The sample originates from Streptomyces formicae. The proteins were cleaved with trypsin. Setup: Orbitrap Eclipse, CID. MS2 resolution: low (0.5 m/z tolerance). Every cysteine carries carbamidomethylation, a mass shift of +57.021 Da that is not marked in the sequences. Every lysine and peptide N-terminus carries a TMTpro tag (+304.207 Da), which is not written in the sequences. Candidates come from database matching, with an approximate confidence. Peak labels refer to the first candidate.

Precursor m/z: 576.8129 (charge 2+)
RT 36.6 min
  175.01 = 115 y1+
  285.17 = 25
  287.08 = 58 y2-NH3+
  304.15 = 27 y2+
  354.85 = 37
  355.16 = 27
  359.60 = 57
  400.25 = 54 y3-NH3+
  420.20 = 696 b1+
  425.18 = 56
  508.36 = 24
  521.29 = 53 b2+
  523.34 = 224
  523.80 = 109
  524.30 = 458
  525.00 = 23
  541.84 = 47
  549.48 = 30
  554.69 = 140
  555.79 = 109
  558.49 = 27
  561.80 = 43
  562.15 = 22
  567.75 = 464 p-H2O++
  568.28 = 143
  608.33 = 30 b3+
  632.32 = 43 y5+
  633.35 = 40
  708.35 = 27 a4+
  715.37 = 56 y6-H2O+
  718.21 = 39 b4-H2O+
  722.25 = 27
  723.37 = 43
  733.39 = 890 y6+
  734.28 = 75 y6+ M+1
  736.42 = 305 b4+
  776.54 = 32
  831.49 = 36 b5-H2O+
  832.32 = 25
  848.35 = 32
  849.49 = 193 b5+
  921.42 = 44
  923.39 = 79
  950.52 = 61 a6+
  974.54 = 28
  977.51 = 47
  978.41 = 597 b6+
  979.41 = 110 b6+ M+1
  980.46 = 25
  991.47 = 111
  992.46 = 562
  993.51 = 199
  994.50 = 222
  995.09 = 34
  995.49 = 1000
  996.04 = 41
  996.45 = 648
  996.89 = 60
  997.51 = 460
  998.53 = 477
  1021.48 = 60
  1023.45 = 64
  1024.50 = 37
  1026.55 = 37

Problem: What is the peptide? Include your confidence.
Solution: DTSQLER, probable, 90%; DTGASLER, outside chance, 5%
More than one peptide fits the precursor and some of the fragments.

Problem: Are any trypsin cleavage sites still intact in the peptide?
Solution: The peptide contains none.

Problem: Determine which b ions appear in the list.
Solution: b1, b2, b3, b4, b5 and b6.

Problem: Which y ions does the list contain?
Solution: y1, y2, y5 and y6.

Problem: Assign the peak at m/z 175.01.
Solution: At m/z 175.01: y1+, corresponding to the last residue (R), charge 1+.